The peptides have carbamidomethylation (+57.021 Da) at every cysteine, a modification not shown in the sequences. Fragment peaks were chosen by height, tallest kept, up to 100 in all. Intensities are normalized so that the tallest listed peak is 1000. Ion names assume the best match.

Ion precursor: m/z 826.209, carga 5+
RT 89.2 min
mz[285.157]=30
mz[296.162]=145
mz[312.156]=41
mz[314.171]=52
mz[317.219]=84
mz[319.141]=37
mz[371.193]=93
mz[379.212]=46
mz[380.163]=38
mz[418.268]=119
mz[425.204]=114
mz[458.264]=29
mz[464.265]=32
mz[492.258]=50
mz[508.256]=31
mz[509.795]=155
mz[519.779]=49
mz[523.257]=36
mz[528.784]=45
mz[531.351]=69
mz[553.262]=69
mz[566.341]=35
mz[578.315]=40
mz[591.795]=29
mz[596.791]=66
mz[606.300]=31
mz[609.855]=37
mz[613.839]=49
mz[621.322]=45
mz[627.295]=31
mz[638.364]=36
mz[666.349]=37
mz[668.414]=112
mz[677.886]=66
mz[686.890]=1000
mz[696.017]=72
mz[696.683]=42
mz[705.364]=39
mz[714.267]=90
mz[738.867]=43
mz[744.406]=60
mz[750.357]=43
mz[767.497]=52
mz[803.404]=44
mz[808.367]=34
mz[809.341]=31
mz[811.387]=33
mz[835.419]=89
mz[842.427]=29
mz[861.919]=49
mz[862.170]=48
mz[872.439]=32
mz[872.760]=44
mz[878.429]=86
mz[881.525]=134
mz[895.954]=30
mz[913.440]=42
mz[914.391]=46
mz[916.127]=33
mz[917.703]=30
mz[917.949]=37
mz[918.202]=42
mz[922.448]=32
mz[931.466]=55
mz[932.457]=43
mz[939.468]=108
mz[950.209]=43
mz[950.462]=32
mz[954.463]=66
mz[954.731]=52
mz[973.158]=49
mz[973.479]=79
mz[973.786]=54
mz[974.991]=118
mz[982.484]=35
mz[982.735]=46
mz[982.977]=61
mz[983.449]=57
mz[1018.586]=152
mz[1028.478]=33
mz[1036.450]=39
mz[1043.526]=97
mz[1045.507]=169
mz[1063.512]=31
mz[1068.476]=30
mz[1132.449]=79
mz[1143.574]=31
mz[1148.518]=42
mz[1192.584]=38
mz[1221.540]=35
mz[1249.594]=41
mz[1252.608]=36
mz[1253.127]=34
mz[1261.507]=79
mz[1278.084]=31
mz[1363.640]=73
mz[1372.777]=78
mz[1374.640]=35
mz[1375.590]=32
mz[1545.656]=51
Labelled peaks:
285.16: int. GNL
296.16: b3-H2O
314.17: b3
317.22: y3
319.14: int. NFG
371.19: int. LEQ
379.21: int. QIH
418.27: y4
425.20: b4-H2O
458.26: y13^3+
464.27: int. IHNV
492.26: int. PGSIH
508.26: int. EQIH
509.80: y9^2+
523.26: b9-H2O^2+
531.35: y5
553.26: b5-H2O
566.34: y10^2+
596.79: b10-H2O^2+
606.30: int. PGSIHN
609.86: y11^2+
638.36: y12^2+
666.35: b6-H2O
668.41: y6
677.89: y13-H2O^2+
686.89: y13^2+
696.02: y20^3+
738.87: b13-H2O^2+
744.41: y14^2+
803.40: b7-H2O
835.42: y24^3+
878.43: y25^3+
881.53: y8
895.95: y17^2+
916.13: y26^3+
931.47: b8-H2O
932.46: b8-NH3
939.47: y18^2+
973.16: y28^3+
974.99: y19^2+
1018.59: y9
1043.53: y20^2+
1045.51: b9-H2O
1063.51: b9
1143.57: y22^2+
1192.58: b10-H2O
1249.59: b11-H2O
1252.61: y24^2+
1363.64: b12-H2O
1372.78: y13
Call: EALEQIHQNFGNLESMSLHASTSDDPGSIHNVHLTVAK
Confidence: very likely, 90%
Mods: none
Monoisotopic mass: 4125.9814 Da
Explained intensity: 66%
Cleavages seen: 22 of 37
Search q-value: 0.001
Observed mass: 4126.009 Da

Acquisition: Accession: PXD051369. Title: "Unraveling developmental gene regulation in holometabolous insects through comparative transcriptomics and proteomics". The sample was obtained from Bombyx mori. Recorded for this sample: material: whole animal; time: egg, freshly laid (white); stage: egg. Digestion was done with trypsin. How were the spectra acquired? On Orbitrap Exploris 480, using HCD.